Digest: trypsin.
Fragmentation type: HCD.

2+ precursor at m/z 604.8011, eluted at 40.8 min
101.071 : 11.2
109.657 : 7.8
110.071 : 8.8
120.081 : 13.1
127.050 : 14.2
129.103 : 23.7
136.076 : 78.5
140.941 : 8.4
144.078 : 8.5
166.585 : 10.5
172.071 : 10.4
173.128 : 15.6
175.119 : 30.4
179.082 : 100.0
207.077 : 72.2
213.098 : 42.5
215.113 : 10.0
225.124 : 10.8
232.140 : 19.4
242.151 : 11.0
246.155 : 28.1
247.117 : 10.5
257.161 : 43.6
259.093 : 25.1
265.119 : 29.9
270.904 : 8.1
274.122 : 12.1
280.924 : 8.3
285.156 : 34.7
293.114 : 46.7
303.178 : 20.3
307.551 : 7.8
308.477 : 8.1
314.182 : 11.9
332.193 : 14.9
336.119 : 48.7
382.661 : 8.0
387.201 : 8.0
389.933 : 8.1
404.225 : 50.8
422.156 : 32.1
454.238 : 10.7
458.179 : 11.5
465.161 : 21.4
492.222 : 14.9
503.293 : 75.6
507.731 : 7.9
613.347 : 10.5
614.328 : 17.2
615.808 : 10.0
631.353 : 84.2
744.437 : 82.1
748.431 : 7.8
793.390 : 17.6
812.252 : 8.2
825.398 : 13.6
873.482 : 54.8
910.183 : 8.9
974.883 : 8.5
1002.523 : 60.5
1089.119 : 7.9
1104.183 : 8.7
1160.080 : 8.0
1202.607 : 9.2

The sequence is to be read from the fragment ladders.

Neutral precursor mass: 1207.588 Da, from m/z 604.8011 at charge 2+.

y-ion series, C-terminus onward, starting at 19.018 (water plus a proton):
y1 175.119: +156.101 = R
y2 232.140: +57.021 = G
y3 303.178: +71.038 = A
y4 404.225: +101.047 = T
y5 503.293: +99.068 = V
y6 631.353: +128.060 = Q
y7 744.437: +113.084 = L/I
y8 873.482: +129.045 = E
y9 1002.523: +129.041 = E
The gap from the last y ion to the whole peptide (MH+) is 206.07, which corresponds to Y with the terminal +43.01

With a proton (1.007) as the starting point, the b ladder from the N-terminus reads:
b1 207.077: +206.070 = Y with the terminal +43.01
b2 336.119: +129.042 = E
b3 465.161: +129.042 = E

The peptide [+43.0058]-YEELQVTAGR is the match, with a theoretical mass of 1207.583 Da. The mass differences alone cannot distinguish L from I.

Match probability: 99%
Matched peaks:
- a1, 179.082
- y6, 631.353
- y7, 744.437
- Imm-Y, 136.076
- y5, 503.293
- b1, 207.077
- y9, 1002.523
- y8, 873.482
- y4, 404.225
- b2, 336.119
- y1, 175.119
- int. EE, 259.093
- b3, 465.161
- y3, 303.178
- y2, 232.140
- y6-NH3, 614.328
- Imm-Q, 101.071
- int. LQ, 242.151
- y6-H2O, 613.347
- y2-NH3, 215.113
- y4-NH3, 387.201